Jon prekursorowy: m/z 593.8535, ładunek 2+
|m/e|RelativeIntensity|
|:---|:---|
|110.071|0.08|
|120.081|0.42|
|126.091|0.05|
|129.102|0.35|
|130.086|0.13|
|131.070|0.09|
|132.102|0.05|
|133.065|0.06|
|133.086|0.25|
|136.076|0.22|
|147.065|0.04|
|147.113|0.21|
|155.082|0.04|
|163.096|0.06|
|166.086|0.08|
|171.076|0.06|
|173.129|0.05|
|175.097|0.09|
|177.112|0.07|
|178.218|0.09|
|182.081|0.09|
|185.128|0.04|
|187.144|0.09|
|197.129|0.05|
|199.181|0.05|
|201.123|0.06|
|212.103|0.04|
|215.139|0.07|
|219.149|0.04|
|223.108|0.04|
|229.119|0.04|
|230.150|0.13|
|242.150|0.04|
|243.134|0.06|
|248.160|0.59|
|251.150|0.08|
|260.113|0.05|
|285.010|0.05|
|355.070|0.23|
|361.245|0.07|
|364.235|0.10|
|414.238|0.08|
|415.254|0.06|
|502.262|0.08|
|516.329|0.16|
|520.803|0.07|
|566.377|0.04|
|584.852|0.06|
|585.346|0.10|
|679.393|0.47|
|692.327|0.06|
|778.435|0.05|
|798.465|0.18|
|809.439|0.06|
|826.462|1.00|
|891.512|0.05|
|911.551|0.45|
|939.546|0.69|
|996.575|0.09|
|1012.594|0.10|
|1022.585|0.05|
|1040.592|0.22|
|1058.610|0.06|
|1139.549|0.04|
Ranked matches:
1. RIFVYFITK, probability 99%
Explained intensity: 67%; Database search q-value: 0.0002; Source protein: E3 ubiquitin-protein ligase RNF213 (RNF213, Q63HN8); Protein positions: 3411-3419; Protein's organism: Homo sapiens; Order taken from the database: R1-V4
Annotation: 120.081 [imm F]; 129.102 [y1-H2O]; 130.086 [y1-NH3]; 136.076 [imm Y]; 147.113 [y1]; 187.144 [internal IT-CO]; 197.129 [internal IT-H2O]; 215.139 [internal IT]; 230.150 [y2-H2O]; 248.160 [y2]; 361.245 [y3]; 516.329 [b4]; 520.803 [b8++]; 584.852 [p-H2O++]; 679.393 [b5]; 798.465 [a6]; 809.439 [b6-NH3]; 826.462 [b6]; 911.551 [a7]; 939.546 [b7]; 1012.594 [y8-H2O]; 1022.585 [b8-H2O]; 1040.592 [b8]

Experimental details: Biological source: Homo sapiens. The sample: extract: HLA-I bound peptides (immunoprecipitation). Protease: none. Data were collected with HCD fragmentation on Orbitrap Fusion Lumos.